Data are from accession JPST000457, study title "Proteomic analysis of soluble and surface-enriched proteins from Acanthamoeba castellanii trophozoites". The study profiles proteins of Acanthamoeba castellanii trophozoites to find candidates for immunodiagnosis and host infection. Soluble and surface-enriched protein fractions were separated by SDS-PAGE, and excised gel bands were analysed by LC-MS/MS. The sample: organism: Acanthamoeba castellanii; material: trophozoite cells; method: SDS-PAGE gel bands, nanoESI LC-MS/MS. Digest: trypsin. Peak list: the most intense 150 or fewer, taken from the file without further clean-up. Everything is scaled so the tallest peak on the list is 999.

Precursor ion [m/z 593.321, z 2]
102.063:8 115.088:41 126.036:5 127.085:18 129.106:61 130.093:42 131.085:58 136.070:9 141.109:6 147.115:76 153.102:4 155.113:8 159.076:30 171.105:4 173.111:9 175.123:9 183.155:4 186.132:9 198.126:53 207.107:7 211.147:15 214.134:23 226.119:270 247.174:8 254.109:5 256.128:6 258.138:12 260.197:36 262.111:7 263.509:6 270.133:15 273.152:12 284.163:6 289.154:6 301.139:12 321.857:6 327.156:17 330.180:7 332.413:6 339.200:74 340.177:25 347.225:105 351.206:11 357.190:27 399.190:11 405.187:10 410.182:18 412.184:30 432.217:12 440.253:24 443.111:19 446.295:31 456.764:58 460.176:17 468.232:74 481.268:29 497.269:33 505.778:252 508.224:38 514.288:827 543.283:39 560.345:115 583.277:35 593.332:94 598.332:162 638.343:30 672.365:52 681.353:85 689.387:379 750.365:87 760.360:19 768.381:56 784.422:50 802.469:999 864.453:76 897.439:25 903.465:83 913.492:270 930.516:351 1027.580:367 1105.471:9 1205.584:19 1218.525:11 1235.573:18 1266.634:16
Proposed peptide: SAPQIENVTVK (prob. 99%)
PTMs: none
Chemical formula: C51H88N14O18
Monoisotopic mass: 1184.6401 Da
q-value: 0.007
Observed mass: 1184.627 Da
Fragment matches: 147.115 y1 | 347.225 y3 | 446.295 y4 | 560.345 y5 | 689.387 y6 | 802.469 y7 | 930.516 y8 | 1027.580 y9 | 514.288 y9^2 | 159.076 b2 | 256.128 b3 | 497.269 b5 | 672.365 y6-NH3 | 913.492 y8-NH3 | 456.764 y8-H2O^2 | 505.778 y9-NH3^2 | 198.126 int. PQ-CO | 226.119 int. PQ | 339.200 int. PQI | 681.353 int. PQIENV